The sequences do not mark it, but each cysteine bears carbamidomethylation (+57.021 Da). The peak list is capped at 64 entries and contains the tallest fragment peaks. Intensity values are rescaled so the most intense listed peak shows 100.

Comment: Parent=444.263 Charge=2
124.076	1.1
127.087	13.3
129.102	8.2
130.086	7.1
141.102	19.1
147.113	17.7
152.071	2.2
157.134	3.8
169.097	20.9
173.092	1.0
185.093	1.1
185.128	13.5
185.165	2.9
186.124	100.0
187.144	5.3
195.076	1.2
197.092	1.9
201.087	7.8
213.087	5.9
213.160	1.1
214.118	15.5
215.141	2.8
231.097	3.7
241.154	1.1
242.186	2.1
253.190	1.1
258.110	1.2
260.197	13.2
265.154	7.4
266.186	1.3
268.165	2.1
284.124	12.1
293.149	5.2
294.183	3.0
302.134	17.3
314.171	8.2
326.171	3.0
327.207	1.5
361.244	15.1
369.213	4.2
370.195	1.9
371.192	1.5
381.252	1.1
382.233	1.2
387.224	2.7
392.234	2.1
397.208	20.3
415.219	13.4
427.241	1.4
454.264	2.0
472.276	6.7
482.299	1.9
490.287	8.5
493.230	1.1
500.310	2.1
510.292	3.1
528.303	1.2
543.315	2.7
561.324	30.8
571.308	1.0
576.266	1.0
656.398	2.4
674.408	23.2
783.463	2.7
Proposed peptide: NVIAETIK
Estimated confidence: 0.99
Molecular formula: C39H70N10O13; Calculated mass: 886.5124 Da; Share of listed intensity explained: 72%; Backbone bonds with an ion: 6 of 7; Stretches of unproven order: N1-V2
Annotated peaks: a2 = 186.12, y5 = 561.32, y6 = 674.41, y1 = 147.11, int AET = 302.13, b2 = 214.12, y3 = 361.24, int IA = 185.13, int IAET = 415.22, y2 = 260.20, int AET-H2O = 284.12, y4 = 490.29, y1-H2O = 129.10, int IAE = 314.17, int AE = 201.09, y1-NH3 = 130.09, y4-H2O = 472.28, int ET-H2O = 213.09, int TI-CO = 187.14, int IA-CO = 157.13, int ET = 231.10, int VI-CO = 185.17, int TI = 215.14, y5-H2O = 543.32, y6-H2O = 656.40, y2-H2O = 242.19, b2-NH3 = 197.09, int VI = 213.16, int AE-CO = 173.09

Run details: The sample: run type: standard. Acquired with HCD fragmentation. Origin: chemical peptide synthesis.